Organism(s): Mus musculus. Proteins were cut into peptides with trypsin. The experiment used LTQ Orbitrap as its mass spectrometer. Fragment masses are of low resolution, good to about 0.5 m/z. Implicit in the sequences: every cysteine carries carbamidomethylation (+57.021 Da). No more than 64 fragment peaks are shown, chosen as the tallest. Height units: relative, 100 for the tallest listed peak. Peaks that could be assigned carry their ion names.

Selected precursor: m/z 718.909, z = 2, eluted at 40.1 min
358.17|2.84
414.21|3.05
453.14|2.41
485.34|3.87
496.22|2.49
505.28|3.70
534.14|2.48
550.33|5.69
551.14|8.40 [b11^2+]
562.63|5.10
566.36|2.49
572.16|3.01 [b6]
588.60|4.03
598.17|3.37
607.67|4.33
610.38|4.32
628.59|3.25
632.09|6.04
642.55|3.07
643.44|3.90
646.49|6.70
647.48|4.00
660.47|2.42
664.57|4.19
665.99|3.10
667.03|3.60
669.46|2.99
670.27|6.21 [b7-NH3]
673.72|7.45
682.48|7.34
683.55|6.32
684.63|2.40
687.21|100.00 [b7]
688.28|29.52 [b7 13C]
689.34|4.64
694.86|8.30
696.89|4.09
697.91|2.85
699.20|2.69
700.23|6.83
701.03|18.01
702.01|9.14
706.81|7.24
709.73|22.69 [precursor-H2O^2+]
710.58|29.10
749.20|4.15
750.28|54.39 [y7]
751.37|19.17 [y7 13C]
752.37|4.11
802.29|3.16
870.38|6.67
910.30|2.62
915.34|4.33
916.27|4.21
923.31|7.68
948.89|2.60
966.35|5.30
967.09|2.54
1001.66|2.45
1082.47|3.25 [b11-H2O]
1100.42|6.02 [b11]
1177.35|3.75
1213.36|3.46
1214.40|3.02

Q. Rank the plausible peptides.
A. R[+6.0201]PGAALDPGCVIAK[+6.0201]
Match confidence: probable, 95%

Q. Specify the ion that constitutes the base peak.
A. Identity of m/z 687.21: b7 - the first 7 residues (RPGAALD), charge 1+.

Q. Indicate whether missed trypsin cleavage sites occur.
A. The peptide contains none.